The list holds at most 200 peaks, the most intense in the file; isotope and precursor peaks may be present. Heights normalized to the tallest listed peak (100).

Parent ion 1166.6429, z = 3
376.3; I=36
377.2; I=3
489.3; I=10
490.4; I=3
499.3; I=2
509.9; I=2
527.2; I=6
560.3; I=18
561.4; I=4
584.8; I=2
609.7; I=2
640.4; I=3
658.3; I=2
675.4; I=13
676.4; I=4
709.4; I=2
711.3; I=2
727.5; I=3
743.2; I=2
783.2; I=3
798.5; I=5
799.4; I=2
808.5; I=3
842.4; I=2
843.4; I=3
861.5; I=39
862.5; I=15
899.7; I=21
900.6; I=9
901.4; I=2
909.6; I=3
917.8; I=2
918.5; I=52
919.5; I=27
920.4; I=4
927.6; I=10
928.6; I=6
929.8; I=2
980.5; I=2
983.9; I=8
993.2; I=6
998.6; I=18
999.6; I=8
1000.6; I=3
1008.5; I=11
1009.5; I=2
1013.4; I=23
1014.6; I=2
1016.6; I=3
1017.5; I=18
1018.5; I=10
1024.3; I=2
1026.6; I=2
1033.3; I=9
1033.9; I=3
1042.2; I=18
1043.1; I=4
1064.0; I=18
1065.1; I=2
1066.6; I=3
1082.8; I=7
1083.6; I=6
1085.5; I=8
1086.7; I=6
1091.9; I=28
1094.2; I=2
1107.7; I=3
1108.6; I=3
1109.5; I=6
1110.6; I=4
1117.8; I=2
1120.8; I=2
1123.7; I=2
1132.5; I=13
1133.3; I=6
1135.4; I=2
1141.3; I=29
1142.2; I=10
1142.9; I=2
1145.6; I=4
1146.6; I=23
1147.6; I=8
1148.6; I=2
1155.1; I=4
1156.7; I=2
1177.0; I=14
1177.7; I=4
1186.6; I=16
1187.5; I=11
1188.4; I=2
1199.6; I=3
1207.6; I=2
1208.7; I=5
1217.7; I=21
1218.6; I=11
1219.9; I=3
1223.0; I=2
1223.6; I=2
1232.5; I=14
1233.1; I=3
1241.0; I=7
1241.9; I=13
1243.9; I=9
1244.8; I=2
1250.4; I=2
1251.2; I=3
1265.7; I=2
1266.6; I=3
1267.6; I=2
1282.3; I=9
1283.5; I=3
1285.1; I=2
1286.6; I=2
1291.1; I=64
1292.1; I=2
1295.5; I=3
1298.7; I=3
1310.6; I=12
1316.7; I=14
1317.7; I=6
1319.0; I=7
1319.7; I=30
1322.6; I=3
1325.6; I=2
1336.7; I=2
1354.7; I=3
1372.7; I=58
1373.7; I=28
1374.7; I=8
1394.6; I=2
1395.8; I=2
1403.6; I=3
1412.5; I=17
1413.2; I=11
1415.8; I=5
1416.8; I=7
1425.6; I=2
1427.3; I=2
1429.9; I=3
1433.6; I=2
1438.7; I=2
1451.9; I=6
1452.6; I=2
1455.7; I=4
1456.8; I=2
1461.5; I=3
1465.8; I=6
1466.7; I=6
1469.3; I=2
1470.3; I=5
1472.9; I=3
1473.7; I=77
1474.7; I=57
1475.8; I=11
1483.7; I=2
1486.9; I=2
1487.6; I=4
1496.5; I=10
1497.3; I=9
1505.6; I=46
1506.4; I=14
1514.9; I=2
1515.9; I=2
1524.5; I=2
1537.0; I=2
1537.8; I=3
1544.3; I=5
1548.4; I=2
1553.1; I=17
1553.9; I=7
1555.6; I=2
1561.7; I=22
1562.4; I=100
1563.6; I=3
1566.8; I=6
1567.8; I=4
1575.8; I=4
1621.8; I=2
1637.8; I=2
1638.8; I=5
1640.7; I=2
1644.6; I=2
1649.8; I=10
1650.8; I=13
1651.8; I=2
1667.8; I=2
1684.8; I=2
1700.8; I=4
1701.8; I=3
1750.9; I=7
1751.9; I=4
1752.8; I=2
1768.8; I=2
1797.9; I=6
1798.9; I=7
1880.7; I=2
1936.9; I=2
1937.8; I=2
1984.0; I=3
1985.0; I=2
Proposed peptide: (tmt)-TPVLSAEASTGETPNLGEVVVAEVGWDALK(tmt)
P(correct): 0.99
Modifications: a TMT 6/10/11-plex tag on the N-terminus and a TMT 6/10/11-plex tag on K30; Theoretical neutral mass: 3496.8707 Da; Mass error: +10.3 ppm; Matched intensity: 59%; Cleavages seen: 23 of 29; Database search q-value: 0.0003; Source protein: Tenascin (TNC, P24821); Position in protein: 1153-1182; Protein's organism: Homo sapiens; Observed mass: 3496.907 Da; Order taken from the database: T1-L4, G11-E12, P14-N15, G17-E18
Peak identities: y1 at 376.3 | y1 13C at 377.2 | y2 at 489.3 | y2 13C at 490.4 | y3 at 560.3 | y3 13C at 561.4 | b4 at 640.4 | y4 at 675.4 | y4 13C at 676.4 | b5 at 727.5 | b6 at 798.5 | b6 13C at 799.4 | y5 at 861.5 | y5 13C at 862.5 | b16 2+ at 899.7 | y6 at 918.5 | y6 13C at 919.5 | b7 at 927.6 | b7 13C at 928.6 | b8-H2O at 980.5 | b8 at 998.6 | y17 2+ at 1013.4 | y7 at 1017.5 | y7 13C at 1018.5 | b19-H2O 2+ at 1033.3 | b19 2+ at 1042.2 | y18 2+ at 1064.0 | b9 at 1085.5 | b20 2+ at 1091.9 | b21 2+ at 1141.3 | y8 at 1146.6 | y20 2+ at 1156.7 | b22 2+ at 1177.0 | b10 at 1186.6 | b10 13C at 1187.5 | y9-H2O at 1199.6 | y9 at 1217.7 | y9 13C at 1218.6 | b24 2+ at 1291.1 | y10-H2O at 1298.7 | y10 at 1316.7 | y10 13C at 1317.7 | b12-H2O at 1354.7 | b12 at 1372.7 | b12 13C at 1373.7 | b26 2+ at 1412.5 | y11 at 1415.8 | y26 2+ at 1429.9 | b13-H2O at 1455.7 | b13-H2O 13C at 1456.8 | b13 at 1473.7 | b13 13C at 1474.7 | b28-H2O 2+ at 1496.5 | b28 2+ at 1505.6 | y12 at 1514.9 | y12 13C at 1515.9 | b29 2+ at 1561.7 | b15 at 1684.8 | y14 at 1700.8 | y14 13C at 1701.8 | b16 at 1797.9 | b16 13C at 1798.9 | b18 at 1984.0 | b18 13C at 1985.0

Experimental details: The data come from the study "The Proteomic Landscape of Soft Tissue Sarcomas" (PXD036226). The biological material was derived from Homo sapiens. Recorded for this sample: material: formalin-fixed paraffin-embedded tumour tissue; clinical group: soft tissue sarcoma; mixed: 10 sarcoma patient samples plus pooled reference; fraction: high-pH fraction 04. The sample was digested using trypsin. Setup: Orbitrap Fusion Lumos, CID. Fragment masses are of low resolution, good to about 0.5 m/z.